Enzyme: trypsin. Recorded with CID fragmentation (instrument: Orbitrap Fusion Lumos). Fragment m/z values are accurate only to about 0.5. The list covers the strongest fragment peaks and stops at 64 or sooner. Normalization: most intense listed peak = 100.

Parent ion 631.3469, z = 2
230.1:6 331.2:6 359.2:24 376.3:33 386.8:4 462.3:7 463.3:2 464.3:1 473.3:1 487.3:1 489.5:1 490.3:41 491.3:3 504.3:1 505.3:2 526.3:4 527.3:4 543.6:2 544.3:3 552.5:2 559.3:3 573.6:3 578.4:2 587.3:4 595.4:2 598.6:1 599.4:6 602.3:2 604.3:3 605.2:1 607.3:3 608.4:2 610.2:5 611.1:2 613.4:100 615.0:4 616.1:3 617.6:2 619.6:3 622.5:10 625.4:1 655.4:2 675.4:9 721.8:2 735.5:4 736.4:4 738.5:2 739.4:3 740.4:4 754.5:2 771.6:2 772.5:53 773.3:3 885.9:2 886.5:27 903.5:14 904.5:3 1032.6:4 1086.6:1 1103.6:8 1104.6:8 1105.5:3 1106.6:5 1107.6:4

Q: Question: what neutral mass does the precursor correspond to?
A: 1260.679 Da, which is the difference m/z − 1.00728 multiplied by 2.

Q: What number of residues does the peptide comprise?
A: 7 residues.

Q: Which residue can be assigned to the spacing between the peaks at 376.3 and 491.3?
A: For a gap of 115.0, the match is aspartate (D), with residue mass 115.0.

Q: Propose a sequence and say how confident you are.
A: [+229.1629]-EMPPSDK[+229.1629]
Confidence: secure
Could also be: none

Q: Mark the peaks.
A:
331.2	a1
359.2	b1
376.3	y1
386.8	y5^2+
462.3	a2
490.3	b2
491.3	y2
559.3	a3
578.4	y3
587.3	b3
622.5	precursor-H2O^2+
675.4	y4
771.6	b5
772.5	y5
773.3	y5 13C
886.5	b6
903.5	y6
904.5	y6 13C